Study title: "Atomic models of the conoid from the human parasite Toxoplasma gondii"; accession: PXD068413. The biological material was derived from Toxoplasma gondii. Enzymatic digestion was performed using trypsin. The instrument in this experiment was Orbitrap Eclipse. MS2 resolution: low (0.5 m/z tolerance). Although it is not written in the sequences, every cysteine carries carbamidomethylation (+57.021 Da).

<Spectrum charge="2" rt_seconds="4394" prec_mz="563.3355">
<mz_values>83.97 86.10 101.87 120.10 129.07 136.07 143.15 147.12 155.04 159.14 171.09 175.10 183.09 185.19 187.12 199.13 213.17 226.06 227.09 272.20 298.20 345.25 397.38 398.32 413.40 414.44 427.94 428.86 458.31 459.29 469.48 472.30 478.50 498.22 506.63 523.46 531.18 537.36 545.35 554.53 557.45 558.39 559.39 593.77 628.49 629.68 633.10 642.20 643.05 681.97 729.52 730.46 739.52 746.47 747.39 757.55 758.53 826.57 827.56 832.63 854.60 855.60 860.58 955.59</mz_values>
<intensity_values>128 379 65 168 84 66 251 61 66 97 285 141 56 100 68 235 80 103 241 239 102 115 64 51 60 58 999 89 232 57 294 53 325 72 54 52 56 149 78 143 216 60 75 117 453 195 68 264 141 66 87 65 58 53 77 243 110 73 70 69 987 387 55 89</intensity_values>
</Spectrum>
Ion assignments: y1 = 175.10 | y3 = 345.25 | y4 = 458.31 | y5 = 557.45 | y6 = 628.49 | y7 = 757.55 | y8 = 854.60 | y8^2+ = 427.94 | y9 = 955.59 | y9^2+ = 478.50 | b2 = 171.09 | b3 = 272.20 | b5 = 498.22 | y7-18 = 739.52 | y9-18^2+ = 469.48 | a2 = 143.15 | prec-18^2+ = 554.53 | Imm-L/I = 86.10 | y4 iso1 = 459.29 | y5 iso1 = 558.39 | y6 iso1 = 629.68 | y7 iso1 = 758.53 | y8 iso1 = 855.60
What it could be: {"GLTPEAVLGLR": 0.99}
Modifications: none
Chemical formula: C50H88N14O15
Calculated mass: 1124.6554 Da
Mass error: +1.0 ppm
Bond coverage: 8 of 10
From protein: Uncharacterized protein (TGME49_289700, S8GHN0)
Residues: 313-323